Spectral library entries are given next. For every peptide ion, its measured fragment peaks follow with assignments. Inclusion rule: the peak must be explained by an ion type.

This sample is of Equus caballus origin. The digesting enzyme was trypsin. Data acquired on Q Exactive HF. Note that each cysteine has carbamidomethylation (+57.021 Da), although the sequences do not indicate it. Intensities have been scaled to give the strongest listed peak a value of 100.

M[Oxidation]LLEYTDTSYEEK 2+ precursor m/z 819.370
130.086  8 y1-NH3
136.076  35 imm. Y
147.113  13 y1
197.129  32 b2-CH4SO
233.132  100 a2
258.145  12 y2-H2O
261.128  53 b2
310.213  19 b3-CH4SO
374.211  48 b3
568.260  11 y4
655.292  14 y5
756.341  13 y6
972.414  12 y8
1135.478  10 y9
1264.523  16 y10
Assignment confidence: secure, 99%